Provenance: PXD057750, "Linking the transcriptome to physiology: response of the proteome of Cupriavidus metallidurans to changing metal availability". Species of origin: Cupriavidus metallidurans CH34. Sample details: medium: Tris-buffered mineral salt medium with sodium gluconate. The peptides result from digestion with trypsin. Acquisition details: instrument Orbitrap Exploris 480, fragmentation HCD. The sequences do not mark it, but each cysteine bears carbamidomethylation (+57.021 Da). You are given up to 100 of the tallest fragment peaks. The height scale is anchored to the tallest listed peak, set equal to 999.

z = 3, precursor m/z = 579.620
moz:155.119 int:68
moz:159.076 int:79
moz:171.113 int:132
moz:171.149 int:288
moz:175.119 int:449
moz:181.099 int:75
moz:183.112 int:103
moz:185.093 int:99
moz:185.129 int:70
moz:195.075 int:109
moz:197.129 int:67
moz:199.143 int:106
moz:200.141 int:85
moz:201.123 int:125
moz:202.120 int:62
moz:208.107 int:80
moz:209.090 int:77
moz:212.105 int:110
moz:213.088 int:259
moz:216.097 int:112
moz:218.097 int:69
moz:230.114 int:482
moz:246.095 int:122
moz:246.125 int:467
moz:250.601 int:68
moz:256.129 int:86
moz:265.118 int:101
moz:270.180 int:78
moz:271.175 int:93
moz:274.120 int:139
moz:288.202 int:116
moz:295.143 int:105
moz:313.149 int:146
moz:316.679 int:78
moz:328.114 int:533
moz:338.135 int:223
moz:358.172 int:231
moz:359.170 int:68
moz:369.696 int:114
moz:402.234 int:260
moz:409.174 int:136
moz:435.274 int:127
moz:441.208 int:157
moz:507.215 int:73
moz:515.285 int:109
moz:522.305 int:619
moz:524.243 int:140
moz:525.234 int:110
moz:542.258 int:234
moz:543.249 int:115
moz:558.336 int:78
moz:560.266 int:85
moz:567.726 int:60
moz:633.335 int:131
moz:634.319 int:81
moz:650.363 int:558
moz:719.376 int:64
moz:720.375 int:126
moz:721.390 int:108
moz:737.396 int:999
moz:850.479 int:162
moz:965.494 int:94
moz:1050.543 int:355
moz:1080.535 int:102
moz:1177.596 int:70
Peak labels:
mz,ion
175.119,y1
183.112,int(LS-H2O)
201.123,int(LS)
202.120,a2
212.105,b2-H2O
213.088,b2-NH3
216.097,int(SQ)
230.114,b2
271.175,y2-NH3
288.202,y2
316.679,y5-H2O++
328.114,int(PDD)
358.172,b3
435.274,y3
441.208,b4-H2O
522.305,y4
542.258,b5-H2O
560.266,b5
633.335,y5-NH3
650.363,y5
720.375,y6-NH3
737.396,y6
850.479,y7
1080.535,y9
1177.596,y10
What it could be:
1. TQQTTPDDLSQSFIR | 0.99
Modifications: none
Molecular formula: C73H117N21O28
Calculated mass: 1735.8377 Da
Bonds covered: 11 of 14
Protein: Orotate phosphoribosyltransferase (pyrE, Q1LS40)
Protein positions: 2-16
Organism: Cupriavidus metallidurans
Stretches of unproven order: T1-Q2